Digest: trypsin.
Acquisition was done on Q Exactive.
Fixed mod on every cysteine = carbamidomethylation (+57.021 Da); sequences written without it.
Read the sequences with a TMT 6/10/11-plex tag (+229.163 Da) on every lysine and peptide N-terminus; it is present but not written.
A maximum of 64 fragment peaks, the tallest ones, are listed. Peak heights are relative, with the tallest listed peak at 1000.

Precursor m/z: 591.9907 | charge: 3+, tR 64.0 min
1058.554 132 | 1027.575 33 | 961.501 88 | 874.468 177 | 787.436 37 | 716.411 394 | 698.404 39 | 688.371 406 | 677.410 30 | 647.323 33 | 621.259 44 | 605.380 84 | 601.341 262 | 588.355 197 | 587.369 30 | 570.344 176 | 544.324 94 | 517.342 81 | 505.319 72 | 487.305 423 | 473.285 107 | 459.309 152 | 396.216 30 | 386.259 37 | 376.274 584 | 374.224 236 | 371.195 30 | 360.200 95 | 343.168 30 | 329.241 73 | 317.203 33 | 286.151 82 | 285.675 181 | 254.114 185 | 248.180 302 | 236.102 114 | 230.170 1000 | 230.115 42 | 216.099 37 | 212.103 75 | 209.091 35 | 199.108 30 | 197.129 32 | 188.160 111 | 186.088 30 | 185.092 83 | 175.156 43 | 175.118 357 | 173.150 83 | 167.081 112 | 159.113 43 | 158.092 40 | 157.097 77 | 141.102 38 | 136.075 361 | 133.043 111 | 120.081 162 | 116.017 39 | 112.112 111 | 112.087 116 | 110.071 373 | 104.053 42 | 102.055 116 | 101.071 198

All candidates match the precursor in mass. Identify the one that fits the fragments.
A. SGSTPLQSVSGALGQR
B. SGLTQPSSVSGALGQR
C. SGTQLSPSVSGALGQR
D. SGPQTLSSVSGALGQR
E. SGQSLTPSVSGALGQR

B.

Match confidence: 0.99
Marked peaks: {"whole tag": 230.170, "b3": 487.305, "y7": 688.371, "b5": 716.411, "y1": 175.118, "y6": 601.341, "b2": 374.224, "imm Q": 101.071, "b4": 588.355, "y9": 874.468, "b4-H2O": 570.344, "a3": 459.309, "y11": 1058.554, "imm R-NH3": 112.087, "y4": 473.285, "y3": 360.200, "y5": 544.324, "y10": 961.501, "y2-NH3": 286.151, "y1-NH3": 158.092, "b5-H2O": 698.404, "y8": 787.436, "internal SGA": 216.099, "b1": 317.203, "y3-NH3": 343.168}